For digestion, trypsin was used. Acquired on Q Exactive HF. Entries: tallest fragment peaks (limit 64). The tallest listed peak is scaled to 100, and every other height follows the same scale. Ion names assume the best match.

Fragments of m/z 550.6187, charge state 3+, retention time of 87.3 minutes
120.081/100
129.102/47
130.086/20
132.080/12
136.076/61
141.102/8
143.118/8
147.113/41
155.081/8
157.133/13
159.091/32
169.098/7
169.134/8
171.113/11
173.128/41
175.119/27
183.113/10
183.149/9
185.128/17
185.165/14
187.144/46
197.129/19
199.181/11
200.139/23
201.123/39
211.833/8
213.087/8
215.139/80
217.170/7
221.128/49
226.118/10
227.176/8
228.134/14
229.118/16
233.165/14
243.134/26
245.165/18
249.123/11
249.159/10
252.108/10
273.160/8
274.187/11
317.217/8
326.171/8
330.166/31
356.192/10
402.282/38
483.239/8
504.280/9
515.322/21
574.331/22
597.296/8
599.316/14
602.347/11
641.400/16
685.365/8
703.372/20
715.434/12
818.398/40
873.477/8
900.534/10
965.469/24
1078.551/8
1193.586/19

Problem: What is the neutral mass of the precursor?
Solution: 1648.834 Da, which is the difference m/z − 1.00728 multiplied by 3.

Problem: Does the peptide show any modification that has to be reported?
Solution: Negative.

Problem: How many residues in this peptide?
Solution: Its length is 14 residues.

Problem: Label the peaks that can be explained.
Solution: 147.113 y1 +K, 402.282 y3 +VR, 574.331 y5 +GD, 703.372 y6 +E, 818.398 y7 +D, 965.469 y8 +F, 483.239 y8²⁺, 1078.551 y9 +L, 1193.586 y10 +D, 597.296 y10²⁺, 243.134 b2 +LE, 129.102 y1-H2O, 130.086 y1-NH3, 326.171 b3-H2O, 215.139 a2, 330.166 int(TLD), 120.081 Imm-F

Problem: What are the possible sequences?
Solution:
  LETLDLFDEGDVRK (firm, 99%)

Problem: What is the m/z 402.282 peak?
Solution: That's y3 at m/z 402.282, in other words the last 3 residues (VRK), charge 1+.